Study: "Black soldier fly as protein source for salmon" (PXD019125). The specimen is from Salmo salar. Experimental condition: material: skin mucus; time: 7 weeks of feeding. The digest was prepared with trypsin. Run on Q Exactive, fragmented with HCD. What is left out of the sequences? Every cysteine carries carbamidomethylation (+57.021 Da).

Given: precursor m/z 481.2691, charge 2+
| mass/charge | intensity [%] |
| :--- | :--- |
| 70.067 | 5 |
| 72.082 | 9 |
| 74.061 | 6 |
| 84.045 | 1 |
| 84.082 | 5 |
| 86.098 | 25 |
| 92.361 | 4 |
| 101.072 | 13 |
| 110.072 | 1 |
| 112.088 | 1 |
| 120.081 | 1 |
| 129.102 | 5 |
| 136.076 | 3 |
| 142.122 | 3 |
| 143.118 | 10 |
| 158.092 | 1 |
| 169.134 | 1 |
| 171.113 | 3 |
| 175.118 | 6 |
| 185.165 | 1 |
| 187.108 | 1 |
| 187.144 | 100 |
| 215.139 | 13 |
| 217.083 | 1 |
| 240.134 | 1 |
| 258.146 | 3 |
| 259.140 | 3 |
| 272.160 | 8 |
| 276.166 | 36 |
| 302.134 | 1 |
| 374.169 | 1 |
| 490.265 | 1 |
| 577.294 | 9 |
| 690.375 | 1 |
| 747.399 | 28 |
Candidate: TIGISVDTR [99%]
Formula: C40H72N12O15
Precursor error: -0.4 ppm
Explained intensity: 86%
Measured neutral mass: 960.524 Da
Order taken from the database: T1-I2, V6-D7
Labelled peaks: imm V 72.082, a1 74.061, imm L/I 86.098, imm R-17 112.088, int. IG-28 143.118, y1-17 158.092, int. IG 171.113, y1 175.118, int. SV 187.108, a2 187.144, b2 215.139, int. DT 217.083, int. GIS-18 240.134, int. GIS 258.146, y2-17 259.140, b3 272.160, y2 276.166, int. SVD 302.134, y3-17 374.169, y4 490.265, y5 577.294, y6 690.375, y7 747.399